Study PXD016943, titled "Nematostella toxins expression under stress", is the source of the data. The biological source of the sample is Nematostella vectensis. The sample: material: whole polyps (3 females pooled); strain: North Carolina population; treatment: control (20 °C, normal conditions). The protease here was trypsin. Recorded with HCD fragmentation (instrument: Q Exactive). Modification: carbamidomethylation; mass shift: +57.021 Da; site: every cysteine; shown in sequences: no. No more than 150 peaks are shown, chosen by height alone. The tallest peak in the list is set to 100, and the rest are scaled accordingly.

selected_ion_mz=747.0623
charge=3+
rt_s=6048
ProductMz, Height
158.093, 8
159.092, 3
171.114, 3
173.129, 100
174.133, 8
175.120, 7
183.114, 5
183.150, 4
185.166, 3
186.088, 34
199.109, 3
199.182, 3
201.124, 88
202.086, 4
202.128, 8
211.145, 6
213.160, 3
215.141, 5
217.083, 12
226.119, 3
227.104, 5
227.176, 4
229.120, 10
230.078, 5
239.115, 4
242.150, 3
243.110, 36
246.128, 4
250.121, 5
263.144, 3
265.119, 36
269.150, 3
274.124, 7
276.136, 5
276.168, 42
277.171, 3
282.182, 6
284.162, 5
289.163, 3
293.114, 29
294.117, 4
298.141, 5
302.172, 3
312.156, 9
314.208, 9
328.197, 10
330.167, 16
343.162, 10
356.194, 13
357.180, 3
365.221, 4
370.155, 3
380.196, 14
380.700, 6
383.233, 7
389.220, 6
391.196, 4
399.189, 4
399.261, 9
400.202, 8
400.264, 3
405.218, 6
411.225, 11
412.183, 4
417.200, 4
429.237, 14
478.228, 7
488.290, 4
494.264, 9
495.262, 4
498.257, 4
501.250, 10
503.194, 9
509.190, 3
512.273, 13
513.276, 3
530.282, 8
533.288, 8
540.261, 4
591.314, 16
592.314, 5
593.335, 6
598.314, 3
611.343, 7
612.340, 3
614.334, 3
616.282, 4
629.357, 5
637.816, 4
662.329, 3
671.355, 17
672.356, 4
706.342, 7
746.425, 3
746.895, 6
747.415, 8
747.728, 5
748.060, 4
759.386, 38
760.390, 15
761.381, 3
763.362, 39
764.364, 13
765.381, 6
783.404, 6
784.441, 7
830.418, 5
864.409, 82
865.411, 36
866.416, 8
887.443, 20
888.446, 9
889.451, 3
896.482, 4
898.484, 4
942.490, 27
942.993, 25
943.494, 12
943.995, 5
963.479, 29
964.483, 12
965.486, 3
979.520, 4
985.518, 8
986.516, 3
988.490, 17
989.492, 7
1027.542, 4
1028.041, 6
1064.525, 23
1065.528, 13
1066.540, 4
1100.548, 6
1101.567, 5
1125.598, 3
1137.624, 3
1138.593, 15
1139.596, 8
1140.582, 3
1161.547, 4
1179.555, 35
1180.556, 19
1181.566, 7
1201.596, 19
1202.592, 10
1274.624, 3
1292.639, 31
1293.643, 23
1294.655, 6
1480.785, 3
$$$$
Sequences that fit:
#1 NAGIPVRDVSEITGAPEMLGGR	99%
Modifications: none | Elemental formula: C94H159N29O32S | Share of listed intensity explained: 26% | Backbone bonds with an ion: 12 of 21 | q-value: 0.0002 | Precursor neutral mass: 2238.165 Da | Order not shown by the fragments: N1-A2, P5-E11, M18-L19
Ions assigned:
175.120  y1
289.163  y3
533.288  y5
662.329  y6
759.386  y7
380.196  y7++
830.418  y8
887.443  y9
988.490  y10
1101.567  y11
942.490  y18++
1027.542  y20++
186.088  b2
243.110  b3
356.194  b4
1138.593  b11
1480.785  b15
158.093  a2
328.197  a4
226.119  internal GAP
242.150  internal AGI
298.141  internal APE
312.156  internal SEI-H2O
330.167  internal SEI
429.237  internal VSEI
380.700  y7++ M+1
760.390  y7 M+1
888.446  y9 M+1
889.451  y9 M+2
942.993  y18++ M+1
943.494  y18++ M+2
943.995  y18++ M+3
989.492  y10 M+1
1028.041  y20++ M+1
1139.596  b11 M+1